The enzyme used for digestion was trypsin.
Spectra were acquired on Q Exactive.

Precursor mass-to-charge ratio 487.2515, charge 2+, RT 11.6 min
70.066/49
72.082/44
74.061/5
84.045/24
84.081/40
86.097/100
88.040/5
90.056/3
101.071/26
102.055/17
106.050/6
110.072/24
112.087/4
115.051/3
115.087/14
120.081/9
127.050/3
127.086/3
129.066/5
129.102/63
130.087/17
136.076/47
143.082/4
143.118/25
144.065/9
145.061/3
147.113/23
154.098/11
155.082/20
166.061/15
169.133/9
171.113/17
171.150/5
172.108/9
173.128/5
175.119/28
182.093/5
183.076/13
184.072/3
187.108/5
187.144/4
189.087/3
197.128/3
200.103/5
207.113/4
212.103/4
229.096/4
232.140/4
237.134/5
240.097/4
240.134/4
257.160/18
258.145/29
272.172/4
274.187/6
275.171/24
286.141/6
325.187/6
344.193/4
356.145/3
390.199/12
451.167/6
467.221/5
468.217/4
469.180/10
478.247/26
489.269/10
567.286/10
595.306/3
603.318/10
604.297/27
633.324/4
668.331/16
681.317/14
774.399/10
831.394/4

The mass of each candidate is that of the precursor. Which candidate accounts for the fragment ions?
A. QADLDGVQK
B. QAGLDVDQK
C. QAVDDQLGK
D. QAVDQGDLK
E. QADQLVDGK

The answer is B.

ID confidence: high, 99%
Fragment matches: y1+ 147.113, y2+ 275.171, y3+ 390.199, y4+ 489.269, y5+ 604.297, y7+ 774.399, b2+ 200.103, y1-H2O+ 129.102, y1-NH3+ 130.087, y2-H2O+ 257.160, y2-NH3+ 258.145, b2-H2O+ 182.093, b2-NH3+ 183.076, b3-NH3+ 240.097, b5-H2O+ 467.221, b7-H2O+ 681.317, a1+ 101.071, a2+ 172.108, p-H2O++ 478.247, internal-AG 129.066, internal-GL-CO 143.118, internal-GL 171.113, internal-GLD 286.141, imm(V) 72.082, imm(Q-NH3) 84.045, imm(K-NH3) 84.081, imm(L/I) 86.097, imm(D) 88.040